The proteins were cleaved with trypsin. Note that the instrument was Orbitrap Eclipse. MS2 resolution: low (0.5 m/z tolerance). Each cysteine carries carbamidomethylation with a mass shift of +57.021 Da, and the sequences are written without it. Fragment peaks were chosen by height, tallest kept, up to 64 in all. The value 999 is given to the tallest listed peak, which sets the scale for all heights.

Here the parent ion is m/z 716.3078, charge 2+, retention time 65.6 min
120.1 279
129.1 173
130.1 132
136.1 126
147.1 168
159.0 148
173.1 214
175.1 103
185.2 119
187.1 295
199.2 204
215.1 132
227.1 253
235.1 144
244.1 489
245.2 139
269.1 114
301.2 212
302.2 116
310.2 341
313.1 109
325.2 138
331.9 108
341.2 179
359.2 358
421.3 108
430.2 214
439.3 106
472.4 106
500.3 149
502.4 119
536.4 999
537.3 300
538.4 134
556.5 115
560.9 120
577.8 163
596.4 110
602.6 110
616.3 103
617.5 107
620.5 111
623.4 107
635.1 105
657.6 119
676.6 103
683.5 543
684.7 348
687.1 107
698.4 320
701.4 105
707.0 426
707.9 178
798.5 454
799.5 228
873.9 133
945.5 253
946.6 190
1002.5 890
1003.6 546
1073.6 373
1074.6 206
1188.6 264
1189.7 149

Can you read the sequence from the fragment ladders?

Precursor m/z 716.3078 at 2+ works out to 1430.601 Da neutral mass.

Starting from water plus a proton (19.018), the y series reads from the C-terminus:
y1 147.1: +128.1 = K/Q
y2 310.2: +163.1 = Y
y3 439.3: +129.1 = E
y4 536.4: +97.1 = P
y5 683.5: +147.1 = F
y6 798.5: +115.0 = D
y7 945.5: +147.0 = F
y8 1002.5: +57.0 = G
y9 1073.6: +71.1 = A
y10 1188.6: +115.0 = D
Last y -> MH+ (whole peptide): 243.0 = possibly D + K/Q, or E + N, or G + W, or R + S

Start at 1.007 (a proton) and follow the b series from the N-terminus:
b2 173.1: +172.1 = possibly A + T, or D + G
b3 244.1: +71.0 = A
b4 359.2: +115.1 = D
b5 430.2: +71.0 = A

Sequence with mass gaps: <172.1>ADAGFDFPEY(K/Q).

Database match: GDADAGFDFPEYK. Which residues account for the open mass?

GD weighs 172.048, for the gap of 172.1.
The peptide's calculated mass is 1430.599 Da.

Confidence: secure
Annotation:
y(4) 536.4
y(8) 1002.5
y(8) isotope 1003.6
y(5) 683.5
b(3) 244.1
y(6) 798.5
parent-H2O^2 707.0
y(9) 1073.6
b(4) 359.2
y(2) 310.2
y(4) isotope 537.3
imm. F 120.1
y(10) 1188.6
y(7) 945.5
y(6) isotope 799.5
b(2) 173.1
b(5) 430.2
y(9) isotope 1074.6
y(7) isotope 946.6
b(4)-H2O 341.2
y(1)-H2O 129.1
y(1) 147.1
y(10) isotope 1189.7
imm. Y 136.1
y(3)-H2O 421.3
y(3) 439.3
b(7)-H2O 616.3